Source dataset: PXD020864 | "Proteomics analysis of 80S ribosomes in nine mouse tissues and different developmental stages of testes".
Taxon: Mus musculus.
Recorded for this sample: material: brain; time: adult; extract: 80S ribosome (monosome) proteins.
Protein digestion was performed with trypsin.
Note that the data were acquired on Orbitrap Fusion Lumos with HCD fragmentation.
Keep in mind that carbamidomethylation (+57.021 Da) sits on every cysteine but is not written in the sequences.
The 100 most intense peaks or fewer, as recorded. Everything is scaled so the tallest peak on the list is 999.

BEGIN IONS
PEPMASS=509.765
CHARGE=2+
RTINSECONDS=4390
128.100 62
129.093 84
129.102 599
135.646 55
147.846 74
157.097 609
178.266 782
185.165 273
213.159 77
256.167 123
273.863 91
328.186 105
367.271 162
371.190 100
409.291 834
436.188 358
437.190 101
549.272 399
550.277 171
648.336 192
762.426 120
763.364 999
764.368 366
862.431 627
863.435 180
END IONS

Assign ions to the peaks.
y3 +CEK 436.188
y4 +I 549.272
y5 +V 648.336
y6 +D 763.364
y7 +V 862.431
b1 +[+43.0058]-L 157.097
b2 +V 256.167
b3 +D 371.190
a1 129.102
VI-CO internal 185.165
VI internal 213.159
DVI internal 328.186
y3 M+1 437.190
y4 M+1 550.277
y6 M+1 764.368
y7 M+1 863.435

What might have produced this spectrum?
  [+43.0058]-LVDVICEK	0.85

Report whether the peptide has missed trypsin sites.
No missed sites.

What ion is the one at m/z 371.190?
The identity of the m/z 371.190 peak is b3: the first 3 residues (LVD), charge 1+.